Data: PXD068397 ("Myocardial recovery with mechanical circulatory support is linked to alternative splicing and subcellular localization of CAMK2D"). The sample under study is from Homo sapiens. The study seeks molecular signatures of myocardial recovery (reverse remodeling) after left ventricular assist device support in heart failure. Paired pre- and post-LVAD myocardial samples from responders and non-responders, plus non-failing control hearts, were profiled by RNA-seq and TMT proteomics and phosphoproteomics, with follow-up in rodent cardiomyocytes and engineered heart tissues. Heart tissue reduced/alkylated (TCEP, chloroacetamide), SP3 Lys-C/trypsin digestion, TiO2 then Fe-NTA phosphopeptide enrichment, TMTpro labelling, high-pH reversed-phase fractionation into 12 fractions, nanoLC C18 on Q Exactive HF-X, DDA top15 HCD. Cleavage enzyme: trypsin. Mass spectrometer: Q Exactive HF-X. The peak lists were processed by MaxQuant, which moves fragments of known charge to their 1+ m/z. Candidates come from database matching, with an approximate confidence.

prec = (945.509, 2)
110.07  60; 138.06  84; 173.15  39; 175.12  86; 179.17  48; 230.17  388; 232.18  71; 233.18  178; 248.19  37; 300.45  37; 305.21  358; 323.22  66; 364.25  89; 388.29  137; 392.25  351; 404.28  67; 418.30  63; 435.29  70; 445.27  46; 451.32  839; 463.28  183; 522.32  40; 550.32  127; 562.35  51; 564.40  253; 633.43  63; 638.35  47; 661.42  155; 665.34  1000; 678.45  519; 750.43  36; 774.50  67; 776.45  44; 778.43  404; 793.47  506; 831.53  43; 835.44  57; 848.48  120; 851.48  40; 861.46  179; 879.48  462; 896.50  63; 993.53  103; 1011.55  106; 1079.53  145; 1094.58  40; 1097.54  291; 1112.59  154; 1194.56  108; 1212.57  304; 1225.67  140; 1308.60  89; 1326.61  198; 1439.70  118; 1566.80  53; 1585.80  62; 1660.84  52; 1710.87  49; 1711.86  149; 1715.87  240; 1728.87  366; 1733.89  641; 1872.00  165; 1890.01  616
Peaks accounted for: y1 at 451.32 | y2 at 564.40 | y3 at 678.45 | y4 at 793.47 | y5 at 1011.55 | y6 at 1112.59 | y7 at 1225.67 | b1 at 392.25 | b2 at 463.28 | b3 at 550.32 | b4 at 665.34 | b5 at 778.43 | b6 at 879.48 | b7 at 1097.54 | b8 at 1212.57 | b9 at 1326.61 | b10 at 1439.70 | y3-NH3 at 661.42 | y4-NH3 at 776.45 | y5-H2O at 993.53 | y6-H2O at 1094.58 | b2-H2O at 445.27 | b6-H2O at 861.46 | b7-H2O at 1079.53 | b8-H2O at 1194.56 | b9-H2O at 1308.60 | a1 at 364.25 | a2 at 435.29 | a3 at 522.32 | a5 at 750.43 | a6 at 851.48 | precursor at 1890.01 | whole tag at 305.21
First choice: [TMTpro]-SASDLTW[Dioxidation]DNLK[TMTpro]
Reliability: fairly high
Also possible: none in contention
Elemental formula: C70[13C]14H134N16[15N]4O28
Cleavages seen: 10 of 10
Organism: Homo sapiens
Observed mass: 1889.003 Da